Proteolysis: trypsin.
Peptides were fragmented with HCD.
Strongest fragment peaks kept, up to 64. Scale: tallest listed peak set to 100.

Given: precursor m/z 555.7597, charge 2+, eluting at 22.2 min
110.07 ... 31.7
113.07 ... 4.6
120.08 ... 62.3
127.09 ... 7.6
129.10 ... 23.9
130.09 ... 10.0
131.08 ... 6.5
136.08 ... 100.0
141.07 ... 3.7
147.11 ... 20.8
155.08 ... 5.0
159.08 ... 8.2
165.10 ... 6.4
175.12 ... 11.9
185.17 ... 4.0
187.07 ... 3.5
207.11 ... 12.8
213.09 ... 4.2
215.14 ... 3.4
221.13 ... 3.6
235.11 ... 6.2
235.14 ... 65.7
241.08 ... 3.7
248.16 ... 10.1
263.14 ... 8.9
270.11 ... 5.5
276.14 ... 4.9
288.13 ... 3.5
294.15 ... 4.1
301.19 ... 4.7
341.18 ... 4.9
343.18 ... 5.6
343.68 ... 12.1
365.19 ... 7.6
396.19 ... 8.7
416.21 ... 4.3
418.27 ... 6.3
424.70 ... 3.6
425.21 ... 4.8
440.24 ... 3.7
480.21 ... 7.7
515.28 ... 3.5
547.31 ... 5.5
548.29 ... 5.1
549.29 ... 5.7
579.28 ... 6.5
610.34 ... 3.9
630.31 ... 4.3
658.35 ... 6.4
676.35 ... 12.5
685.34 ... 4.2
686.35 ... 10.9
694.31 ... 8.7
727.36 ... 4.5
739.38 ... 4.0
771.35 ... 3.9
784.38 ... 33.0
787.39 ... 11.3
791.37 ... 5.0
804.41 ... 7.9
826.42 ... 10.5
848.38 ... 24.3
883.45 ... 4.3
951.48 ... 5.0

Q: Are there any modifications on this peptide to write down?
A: Yes; oxidation on M9.

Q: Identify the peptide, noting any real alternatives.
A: YVGPDVDAM[+15.9949]K [confident, 99%]

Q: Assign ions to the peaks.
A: 136.08 immonium Y, 235.14 a2, 784.38 y8-CH4SO, 848.38 y8, 129.10 y1-H2O, 147.11 y1, 130.09 y1-NH3, 263.14 b2, 396.19 y7 2+, 694.31 y6, 480.21 y4, 365.19 y3, 579.28 y5, 270.11 int. GPD, 791.37 y7, 301.19 y3-CH4SO, 727.36 y7-CH4SO, 630.31 y6-CH4SO, 883.45 y9-CH4SO, 294.15 y2, 424.70 y8 2+, 515.28 y5-CH4SO

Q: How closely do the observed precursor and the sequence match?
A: A theoretical m/z of 555.7604 puts the error at -1.3 ppm.

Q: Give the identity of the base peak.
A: m/z 136.08 is identified as immonium Y, representing the immonium ion of tyrosine.

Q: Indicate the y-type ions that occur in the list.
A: y1, y2, y3, y4, y5, y6, y7 and y8.